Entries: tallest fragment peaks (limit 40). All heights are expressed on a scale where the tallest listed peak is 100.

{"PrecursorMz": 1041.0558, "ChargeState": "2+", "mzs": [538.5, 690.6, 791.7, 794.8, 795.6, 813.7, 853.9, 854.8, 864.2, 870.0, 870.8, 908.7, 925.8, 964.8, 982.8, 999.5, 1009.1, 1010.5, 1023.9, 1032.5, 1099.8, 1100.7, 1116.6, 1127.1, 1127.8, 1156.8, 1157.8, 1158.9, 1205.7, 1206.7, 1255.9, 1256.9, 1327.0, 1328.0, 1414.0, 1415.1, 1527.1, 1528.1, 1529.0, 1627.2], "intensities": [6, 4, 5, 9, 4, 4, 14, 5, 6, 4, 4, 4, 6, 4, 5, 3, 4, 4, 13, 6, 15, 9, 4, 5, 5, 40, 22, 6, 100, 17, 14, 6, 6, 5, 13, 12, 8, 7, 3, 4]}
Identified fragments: 690.6 y5 | 1099.8 y9 | 1156.8 y10 | 1255.9 y11 | 1327.0 y12 | 1414.0 y13 | 1527.1 y14 | 925.8 b9 | 982.8 b10 | 538.5 b5-NH3 | 908.7 b9-NH3 | 964.8 b10-H2O | 1032.5 precursor-H2O 2+ | 1100.7 y9 iso1 | 1157.8 y10 iso1 | 1256.9 y11 iso1 | 1328.0 y12 iso1 | 1415.1 y13 iso1 | 1528.1 y14 iso1
Best match: QVDIVISAVGPAQIHDQYK, almost certain
Elemental formula: C93H149N25O29
Calculated monoisotopic mass: 2080.0953 Da
Error: +0.8 ppm
Share of listed intensity explained: 46%
Bonds covered: 7 of 18
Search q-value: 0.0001

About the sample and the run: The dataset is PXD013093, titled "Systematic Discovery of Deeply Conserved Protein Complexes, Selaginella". Organism: Selaginella moellendorffii. Recorded for this sample: run type: fraction series; material: green tissue; extract: native protein extract, size exclusion chromatography; fraction: SEC fraction 26. Protease for the digest: trypsin. Instrument for these spectra: Orbitrap Fusion Lumos. Fragments were measured at unit resolution, so match them within 0.5 m/z.